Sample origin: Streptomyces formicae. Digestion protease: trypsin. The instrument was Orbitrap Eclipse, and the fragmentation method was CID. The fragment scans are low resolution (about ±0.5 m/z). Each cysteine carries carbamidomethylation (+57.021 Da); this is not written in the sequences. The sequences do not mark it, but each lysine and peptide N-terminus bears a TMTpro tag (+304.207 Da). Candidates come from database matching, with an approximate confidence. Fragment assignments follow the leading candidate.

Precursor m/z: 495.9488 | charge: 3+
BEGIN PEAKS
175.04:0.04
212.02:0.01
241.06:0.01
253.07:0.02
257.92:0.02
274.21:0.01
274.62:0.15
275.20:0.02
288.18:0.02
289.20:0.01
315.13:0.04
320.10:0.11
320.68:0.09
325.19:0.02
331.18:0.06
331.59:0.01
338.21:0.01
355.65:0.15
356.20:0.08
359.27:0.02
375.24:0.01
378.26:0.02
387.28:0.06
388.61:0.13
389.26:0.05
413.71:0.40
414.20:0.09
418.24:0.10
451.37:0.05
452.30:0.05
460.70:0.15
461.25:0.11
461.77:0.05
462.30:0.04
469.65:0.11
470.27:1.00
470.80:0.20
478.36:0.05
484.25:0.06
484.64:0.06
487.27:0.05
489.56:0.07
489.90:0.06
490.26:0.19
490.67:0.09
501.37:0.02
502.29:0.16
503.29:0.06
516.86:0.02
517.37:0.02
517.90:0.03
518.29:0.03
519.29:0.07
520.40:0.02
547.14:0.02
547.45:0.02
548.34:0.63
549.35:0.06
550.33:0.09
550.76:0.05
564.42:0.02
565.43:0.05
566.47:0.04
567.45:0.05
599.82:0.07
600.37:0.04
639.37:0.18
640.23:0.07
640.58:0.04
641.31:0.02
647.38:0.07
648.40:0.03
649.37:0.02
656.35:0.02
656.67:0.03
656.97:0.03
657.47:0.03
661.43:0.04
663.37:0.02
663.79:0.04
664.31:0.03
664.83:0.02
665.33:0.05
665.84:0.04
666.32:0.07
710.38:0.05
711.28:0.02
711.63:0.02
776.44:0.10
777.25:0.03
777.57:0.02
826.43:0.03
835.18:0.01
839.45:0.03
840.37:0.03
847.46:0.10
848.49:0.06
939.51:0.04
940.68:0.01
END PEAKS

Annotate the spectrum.
175.04 [y1] | 288.18 [y2] | 387.28 [y3] | 502.29 [y4] | 639.37 [y5] | 320.10 [y5++] | 710.38 [y6] | 355.65 [y6++] | 839.45 [y7] | 418.24 [b1] | 519.29 [b2] | 647.38 [b3] | 776.44 [b4] | 847.46 [b5] | 550.33 [b7++] | 599.82 [b8++] | 656.35 [b9++] | 490.26 [prec-H2O+++] | 503.29 [y4 13C] | 520.40 [b2 13C] | 640.23 [y5 13C] | 648.40 [b3 13C] | 711.28 [y6 13C] | 777.25 [b4 13C] | 848.49 [b5 13C]

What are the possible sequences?
LTQEAHDVLR, 0.99

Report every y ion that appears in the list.
y1, y2, y3, y4, y5, y6 and y7.

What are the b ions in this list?
b1, b2, b3, b4, b5, b7, b8 and b9.